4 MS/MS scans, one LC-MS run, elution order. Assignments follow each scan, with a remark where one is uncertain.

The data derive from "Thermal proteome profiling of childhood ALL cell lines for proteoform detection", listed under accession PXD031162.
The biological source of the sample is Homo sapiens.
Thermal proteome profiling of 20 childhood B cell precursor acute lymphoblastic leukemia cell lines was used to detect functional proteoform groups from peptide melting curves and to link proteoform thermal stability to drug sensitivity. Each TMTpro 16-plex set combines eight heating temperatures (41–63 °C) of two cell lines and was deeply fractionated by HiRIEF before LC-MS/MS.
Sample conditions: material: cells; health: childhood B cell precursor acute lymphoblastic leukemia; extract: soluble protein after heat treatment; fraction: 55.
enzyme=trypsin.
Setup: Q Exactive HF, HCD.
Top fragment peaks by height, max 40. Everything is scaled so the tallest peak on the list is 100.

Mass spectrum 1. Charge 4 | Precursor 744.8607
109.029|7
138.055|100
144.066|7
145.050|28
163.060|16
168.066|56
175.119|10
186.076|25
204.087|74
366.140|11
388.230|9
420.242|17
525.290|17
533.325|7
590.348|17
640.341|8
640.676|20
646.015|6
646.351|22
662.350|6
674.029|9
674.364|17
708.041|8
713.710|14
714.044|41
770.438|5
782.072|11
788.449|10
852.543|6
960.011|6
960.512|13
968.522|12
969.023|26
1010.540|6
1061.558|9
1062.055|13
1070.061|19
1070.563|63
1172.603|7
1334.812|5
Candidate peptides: {"(tmtpro)-DLGPTLANSTHHNVR, glycosylated (about 1038 Da of glycan, composition uncertain), taking the precursor as the M+2 isotope peak": "high, 90%"}
Interpreted peaks: HexNAc fragment 138.06, HexNAc fragment 144.07, HexNAc-2H2O 168.07, y1 175.12, HexNAc-H2O 186.08, HexNAc 204.09, HexHexNAc 366.14, y3 388.23, b1 420.24, y4 525.29, b2 533.33, b3 590.35, Y0³⁺ 646.02, y5 662.35, Y1³⁺ 713.71, b5-H2O 770.44, b5 788.45, Y0²⁺ 968.52, Y0²⁺ iso1 969.02, Y1²⁺ 1070.06

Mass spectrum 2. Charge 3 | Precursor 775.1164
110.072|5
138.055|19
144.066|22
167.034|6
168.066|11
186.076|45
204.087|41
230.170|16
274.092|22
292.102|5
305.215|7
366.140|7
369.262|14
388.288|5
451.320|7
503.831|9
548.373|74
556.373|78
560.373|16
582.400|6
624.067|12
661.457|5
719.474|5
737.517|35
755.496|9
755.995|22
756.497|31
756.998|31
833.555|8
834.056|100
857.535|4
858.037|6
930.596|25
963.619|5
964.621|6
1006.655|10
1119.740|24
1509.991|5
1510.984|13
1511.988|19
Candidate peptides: {"(tmtpro)-K(tmtpro)PT(O-HexNAc1Hex1NeuAc1)AIPK(tmtpro)": "high, 90%"}
Modifications: a TMTpro tag on the N-terminus, a TMTpro tag on K1, O-linked sugar of composition HexNAc1Hex1NeuAc1 on T3 and a TMTpro tag on K7
Formula: C84[13C]21H178N14[15N]6O36
Share of listed intensity explained: 75%
Order taken from the database: P2-A4
Interpreted peaks: HexNAc fragment 138.06, HexNAc fragment 144.07, HexNAc-2H2O 168.07, HexNAc-H2O 186.08, HexNAc 204.09, NeuAc-H2O 274.09, NeuAc 292.10, cleaved tag 305.22, HexHexNAc 366.14, b1²⁺ 369.26, y1 451.32, b4²⁺ 503.83, y2 548.37, Y0³⁺ 556.37, b5²⁺ 560.37, Y1³⁺ 624.07, y3 661.46, b1 737.52, Y0²⁺ 834.06, y6 930.60, b4 1006.66, b5 1119.74

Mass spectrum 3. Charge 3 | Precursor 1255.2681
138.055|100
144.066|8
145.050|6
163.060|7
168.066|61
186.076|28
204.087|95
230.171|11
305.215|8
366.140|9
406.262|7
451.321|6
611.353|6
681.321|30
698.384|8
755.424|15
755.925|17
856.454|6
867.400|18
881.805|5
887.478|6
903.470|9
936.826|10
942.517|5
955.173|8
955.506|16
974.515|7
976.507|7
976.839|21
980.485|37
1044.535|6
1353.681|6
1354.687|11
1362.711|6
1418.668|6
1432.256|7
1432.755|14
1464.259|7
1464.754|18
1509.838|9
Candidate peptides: no confident match

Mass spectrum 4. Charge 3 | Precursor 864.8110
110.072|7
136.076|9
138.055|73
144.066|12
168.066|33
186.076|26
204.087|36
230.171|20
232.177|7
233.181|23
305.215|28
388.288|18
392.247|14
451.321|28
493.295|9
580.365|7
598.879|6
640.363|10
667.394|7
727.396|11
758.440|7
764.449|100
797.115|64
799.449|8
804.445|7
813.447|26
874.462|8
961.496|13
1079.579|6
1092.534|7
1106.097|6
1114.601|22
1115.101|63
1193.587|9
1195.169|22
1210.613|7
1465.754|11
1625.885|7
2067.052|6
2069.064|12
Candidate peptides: {"(tmtpro)-STFSFSMTK(tmtpro)PSEK(tmtpro) plus O-linked sugar of composition HexNAc1 (+203.079 Da), site not determined": "high, 90%"}
Interpreted peaks: HexNAc fragment 138.06, HexNAc fragment 144.07, HexNAc-2H2O 168.07, HexNAc-H2O 186.08, HexNAc 204.09, cleaved tag 305.22, b1 392.25, y1 451.32, b2 493.30, y2 580.37, y5²⁺ 598.88, b3 640.36, y3 667.39, b4 727.40, y8²⁺ 758.44, y4 764.45, Y0³⁺ 797.12, b9-H2O²⁺ 804.45, b9²⁺ 813.45, b5 874.46, b6 961.50, b7 1092.53, b8 1193.59, Y0²⁺ 1195.17, b9 1625.89